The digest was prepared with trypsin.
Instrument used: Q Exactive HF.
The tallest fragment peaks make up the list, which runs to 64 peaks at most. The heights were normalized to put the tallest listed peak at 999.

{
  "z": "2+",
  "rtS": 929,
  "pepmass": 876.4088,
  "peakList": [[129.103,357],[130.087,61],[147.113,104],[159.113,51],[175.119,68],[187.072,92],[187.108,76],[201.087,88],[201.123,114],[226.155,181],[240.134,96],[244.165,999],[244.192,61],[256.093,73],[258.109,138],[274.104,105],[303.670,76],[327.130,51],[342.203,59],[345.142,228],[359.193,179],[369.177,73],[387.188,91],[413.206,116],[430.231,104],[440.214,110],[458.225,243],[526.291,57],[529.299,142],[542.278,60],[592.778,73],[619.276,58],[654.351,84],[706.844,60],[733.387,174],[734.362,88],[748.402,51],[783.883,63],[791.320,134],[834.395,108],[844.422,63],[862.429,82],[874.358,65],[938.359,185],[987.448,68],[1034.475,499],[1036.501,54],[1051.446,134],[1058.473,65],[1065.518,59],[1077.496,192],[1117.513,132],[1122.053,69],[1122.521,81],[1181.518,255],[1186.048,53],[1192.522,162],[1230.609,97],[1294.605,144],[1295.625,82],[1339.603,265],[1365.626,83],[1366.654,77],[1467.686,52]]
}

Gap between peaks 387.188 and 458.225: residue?
For a gap of 71.037, the match is alanine (A), with residue mass 71.037.

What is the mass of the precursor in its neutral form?
1750.803 Da, calculated as (m/z − 1.00728) × 2.

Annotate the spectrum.
y1: 147.113
y2: 244.165
y3: 359.193
y5: 529.299
y7: 733.387
y8: 862.429
y10: 1034.475
y11: 1181.518
y12: 1294.605
y13: 1365.626
b2: 201.123
b4: 387.188
b5: 458.225
y1-H2O: 129.103
y1-NH3: 130.087
y2-H2O: 226.155
y8-H2O: 844.422
y11-CH4SO: 1117.513
b3-H2O: 240.134
b4-H2O: 369.177
b5-H2O: 440.214
a5: 430.231
internal GE: 187.072
internal EA: 201.087
internal SGE-H2O: 256.093
internal GEA: 258.109
internal SGE: 274.104
internal SGEA: 345.142

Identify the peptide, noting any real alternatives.
  LSGEALM(ox)GDEGFGIDPK	99%

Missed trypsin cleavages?
No site was missed.